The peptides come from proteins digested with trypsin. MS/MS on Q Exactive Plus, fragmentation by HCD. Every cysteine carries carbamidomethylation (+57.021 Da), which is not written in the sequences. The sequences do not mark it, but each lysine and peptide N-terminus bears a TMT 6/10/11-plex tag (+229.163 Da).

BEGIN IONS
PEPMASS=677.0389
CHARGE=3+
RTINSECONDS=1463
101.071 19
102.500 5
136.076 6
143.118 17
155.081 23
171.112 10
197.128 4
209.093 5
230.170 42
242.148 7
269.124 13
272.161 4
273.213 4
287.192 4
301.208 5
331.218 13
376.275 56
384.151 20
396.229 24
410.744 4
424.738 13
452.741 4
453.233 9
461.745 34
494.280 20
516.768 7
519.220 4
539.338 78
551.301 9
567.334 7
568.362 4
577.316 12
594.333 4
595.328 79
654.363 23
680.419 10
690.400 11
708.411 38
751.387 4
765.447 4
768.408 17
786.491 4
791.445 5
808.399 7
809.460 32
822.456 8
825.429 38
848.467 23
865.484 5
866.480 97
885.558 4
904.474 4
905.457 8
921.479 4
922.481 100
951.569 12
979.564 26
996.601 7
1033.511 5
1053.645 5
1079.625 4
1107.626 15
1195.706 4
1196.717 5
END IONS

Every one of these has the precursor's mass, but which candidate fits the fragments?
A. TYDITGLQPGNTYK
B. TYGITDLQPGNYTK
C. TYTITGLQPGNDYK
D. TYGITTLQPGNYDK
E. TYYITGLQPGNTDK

C, which is TYTITGLQPGNDYK.

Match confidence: very high, 99%
Ion assignments: 101.07 (Q immonium); 136.08 (Y immonium); 143.12 (int. GL-28); 155.08 (int. PG); 171.11 (int. GL); 230.17 (cleaved tag); 242.15 (int. LQ); 269.12 (int. PGN); 272.16 (int. ITG); 331.22 (b1); 376.28 (y1); 384.15 (int. PGND); 452.74 (y6-18(2+)); 453.23 (y6-17(2+)); 461.75 (y6(2+)); 494.28 (b2); 516.77 (y7-18(2+)); 539.34 (y2); 567.33 (a3); 577.32 (b3-18); 595.33 (b3); 654.36 (y3); 680.42 (a4); 690.40 (b4-18); 708.41 (b4); 751.39 (y4-17); 768.41 (y4); 791.45 (b5-18); 808.40 (y5-17); 809.46 (b5); 825.43 (y5); 848.47 (b6-18); 866.48 (b6); 904.47 (y6-18); 905.46 (y6-17); 922.48 (y6); 951.57 (a7); 979.56 (b7); 1033.51 (y7-17); 1079.63 (a8); 1107.63 (b8)